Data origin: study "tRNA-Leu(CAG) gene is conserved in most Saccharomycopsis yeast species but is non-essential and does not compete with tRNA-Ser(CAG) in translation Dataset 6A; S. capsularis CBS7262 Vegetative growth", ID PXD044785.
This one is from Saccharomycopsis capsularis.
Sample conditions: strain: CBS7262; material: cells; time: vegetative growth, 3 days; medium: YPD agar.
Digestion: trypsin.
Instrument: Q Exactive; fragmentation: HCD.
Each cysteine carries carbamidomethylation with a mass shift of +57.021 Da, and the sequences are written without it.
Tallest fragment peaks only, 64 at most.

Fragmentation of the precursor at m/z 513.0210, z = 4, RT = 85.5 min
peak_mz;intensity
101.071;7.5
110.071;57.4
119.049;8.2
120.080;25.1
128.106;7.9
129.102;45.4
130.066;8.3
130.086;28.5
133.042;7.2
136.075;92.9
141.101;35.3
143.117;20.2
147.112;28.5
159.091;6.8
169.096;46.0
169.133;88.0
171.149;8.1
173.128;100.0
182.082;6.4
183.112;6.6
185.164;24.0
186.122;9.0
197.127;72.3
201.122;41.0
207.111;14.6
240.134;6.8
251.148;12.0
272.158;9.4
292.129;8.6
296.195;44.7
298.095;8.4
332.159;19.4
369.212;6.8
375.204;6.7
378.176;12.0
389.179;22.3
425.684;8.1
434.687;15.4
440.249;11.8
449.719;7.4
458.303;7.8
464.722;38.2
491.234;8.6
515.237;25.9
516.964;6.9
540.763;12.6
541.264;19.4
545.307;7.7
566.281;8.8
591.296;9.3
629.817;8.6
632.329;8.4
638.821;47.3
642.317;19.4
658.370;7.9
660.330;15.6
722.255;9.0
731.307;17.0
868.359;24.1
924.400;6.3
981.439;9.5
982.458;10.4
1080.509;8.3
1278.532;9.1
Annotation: none made
Plausible peptides: none found
Observed mass: 2048.055 Da